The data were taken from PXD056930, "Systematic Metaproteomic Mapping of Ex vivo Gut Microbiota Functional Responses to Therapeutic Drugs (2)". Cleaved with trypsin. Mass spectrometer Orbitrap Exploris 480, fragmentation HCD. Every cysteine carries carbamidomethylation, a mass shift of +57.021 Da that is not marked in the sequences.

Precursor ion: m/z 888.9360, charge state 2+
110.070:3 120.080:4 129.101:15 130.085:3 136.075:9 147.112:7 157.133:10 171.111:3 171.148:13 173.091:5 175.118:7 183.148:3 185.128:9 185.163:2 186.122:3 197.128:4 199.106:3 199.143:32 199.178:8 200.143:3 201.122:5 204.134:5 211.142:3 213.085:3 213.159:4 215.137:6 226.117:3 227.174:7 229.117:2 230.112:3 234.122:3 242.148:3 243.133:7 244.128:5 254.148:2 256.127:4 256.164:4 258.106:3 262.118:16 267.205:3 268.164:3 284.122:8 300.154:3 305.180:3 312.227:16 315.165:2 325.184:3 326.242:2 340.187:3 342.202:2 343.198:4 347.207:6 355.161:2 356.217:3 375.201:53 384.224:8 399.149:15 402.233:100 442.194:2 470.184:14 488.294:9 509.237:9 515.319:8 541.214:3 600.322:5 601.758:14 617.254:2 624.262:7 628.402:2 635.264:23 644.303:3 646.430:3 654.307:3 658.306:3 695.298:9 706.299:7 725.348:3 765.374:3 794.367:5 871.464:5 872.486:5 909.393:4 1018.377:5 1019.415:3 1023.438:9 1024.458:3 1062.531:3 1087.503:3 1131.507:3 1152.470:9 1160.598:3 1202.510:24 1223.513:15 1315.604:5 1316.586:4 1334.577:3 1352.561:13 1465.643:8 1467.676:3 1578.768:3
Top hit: VVILEAENDVADCTTK
Conf.: firm
Next best: -
Modified residues: only the fixed ones
Error: -2.1 ppm
Backbone bonds with an ion: 12 of 15
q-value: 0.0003
Observed mass: 1775.857 Da
Assigned peaks: 199.143 b2 | 312.227 b3 | 129.101 y1-H2O | 1223.513 y11 | 171.148 a2 | 1352.561 y12 | 695.298 y6 | 1023.438 y9 | 509.237 y4 | 1152.470 y10 | 1465.643 y13 | 624.262 y5 | 147.112 y1 | 794.367 y7 | 909.393 y8 | 356.217 internal ILE | 130.085 y1-NH3 | 326.242 internal VIL